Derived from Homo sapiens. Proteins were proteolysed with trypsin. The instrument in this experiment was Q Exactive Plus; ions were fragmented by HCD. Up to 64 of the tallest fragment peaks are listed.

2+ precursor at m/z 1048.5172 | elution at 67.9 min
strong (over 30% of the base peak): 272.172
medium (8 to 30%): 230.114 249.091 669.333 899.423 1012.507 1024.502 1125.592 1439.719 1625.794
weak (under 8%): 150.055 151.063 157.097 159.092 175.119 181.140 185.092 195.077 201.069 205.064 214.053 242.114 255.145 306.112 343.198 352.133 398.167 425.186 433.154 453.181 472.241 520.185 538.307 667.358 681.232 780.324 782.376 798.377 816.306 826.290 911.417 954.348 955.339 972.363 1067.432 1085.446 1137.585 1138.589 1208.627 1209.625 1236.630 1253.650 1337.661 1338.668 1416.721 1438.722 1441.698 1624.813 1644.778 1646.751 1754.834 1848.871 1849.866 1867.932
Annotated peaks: 669.333 y11 2+, 230.114 b2, 1024.502 y8, 1338.668 y11 isotope, 1209.625 y10 isotope, 343.198 b3, 1138.589 y9 isotope, 1438.722 y12, 1208.627 y10, 911.417 y7, 1137.585 y9, 1337.661 y11, 472.241 b4, 782.376 y6, 159.092 immonium W, 181.140 y1, 538.307 y4
Peptide call: TQLEWTEAILEDEQTQR(+6.02) [99%]
Mods: a heavy SILAC label on R17; Formula: C83[13C]6H140N24O34; Precursor mass error: +1.6 ppm; Bonds covered: 12 of 16; Taxon: Homo sapiens; Precursor neutral mass: 2095.020 Da; Residues whose order the peaks leave open: T1-Q2, D12-E13, Q14-Q16